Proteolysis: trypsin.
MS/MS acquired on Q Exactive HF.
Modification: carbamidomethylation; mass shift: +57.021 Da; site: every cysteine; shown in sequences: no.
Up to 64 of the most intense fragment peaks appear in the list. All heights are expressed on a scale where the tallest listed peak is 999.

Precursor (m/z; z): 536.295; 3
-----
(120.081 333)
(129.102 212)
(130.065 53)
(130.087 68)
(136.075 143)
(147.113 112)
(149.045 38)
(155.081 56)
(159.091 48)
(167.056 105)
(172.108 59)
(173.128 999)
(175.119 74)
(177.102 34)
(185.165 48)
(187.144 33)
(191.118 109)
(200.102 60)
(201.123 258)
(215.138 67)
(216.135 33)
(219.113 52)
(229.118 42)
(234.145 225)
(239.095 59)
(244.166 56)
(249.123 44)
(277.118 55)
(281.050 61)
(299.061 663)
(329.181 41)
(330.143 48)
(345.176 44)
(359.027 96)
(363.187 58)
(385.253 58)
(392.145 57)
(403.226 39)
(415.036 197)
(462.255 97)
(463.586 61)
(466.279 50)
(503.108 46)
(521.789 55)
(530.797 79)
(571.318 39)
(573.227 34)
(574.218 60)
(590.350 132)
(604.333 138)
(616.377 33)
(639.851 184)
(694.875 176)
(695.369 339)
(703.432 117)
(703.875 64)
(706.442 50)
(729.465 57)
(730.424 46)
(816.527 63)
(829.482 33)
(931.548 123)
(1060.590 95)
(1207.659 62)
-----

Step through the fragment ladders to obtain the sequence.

For precursor m/z 536.295 and charge 3+: neutral mass 1605.863 Da.

y ladder, read from the C-terminal end, beginning with water plus a proton (19.018):
y1 147.113: +128.095 = K
y2 234.145: +87.032 = S
y3 363.187: +129.042 = E
y4 462.255: +99.068 = V
y5 590.350: +128.095 = K
y6 703.432: +113.082 = L/I
y7 816.527: +113.095 = L/I
y8 931.548: +115.021 = D
y9 1060.590: +129.042 = E
y10 1207.659: +147.069 = F
Delta mass, final y ion to intact peptide (MH+): 399.21 = an unread stretch

Here is the b series, read from the N-terminus and starting from a proton (1.007):
b2 201.123: +200.116 = possibly L/I + S, or T + V (order not shown)
b3 329.181: +128.058 = Q

From b 329.181, y 1207.659 and the neutral mass: 71.04 = A

Putting the steps together: {200.116}QAFEDLLKVESK. This is not a full sequence. Each L may be isoleucine.

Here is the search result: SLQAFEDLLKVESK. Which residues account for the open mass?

Gap 200.116 -> SL (200.116)
Whole peptide: calculated 1605.861 Da, measured 1605.863.

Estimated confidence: almost certain, 99%
Ion assignments: a2 = 173.128, y12-NH3 2+ = 695.369, imm(F) = 120.081, b2 = 201.123, y2 = 234.145, y1-H2O = 129.102, y11 2+ = 639.851, y12-H2O 2+ = 694.875, y10 2+ = 604.333, y5 = 590.350, y8 = 931.548, y6 = 703.432, y1 = 147.113, internal-AF-CO = 191.118, y4 = 462.255, y9 = 1060.590, y9 2+ = 530.797, y1-NH3 = 130.087, y12 2+ = 703.875, y7 = 816.527, y10 = 1207.659, internal-QA = 200.102, internal-QA-CO = 172.108, y3 = 363.187, internal-FED = 392.145, y9-H2O 2+ = 521.789, internal-FE = 277.118, internal-AF = 219.113, y8 2+ = 466.279, internal-FE-CO = 249.123, y3-H2O = 345.176, internal-DL = 229.118, b3 = 329.181, y2-H2O = 216.135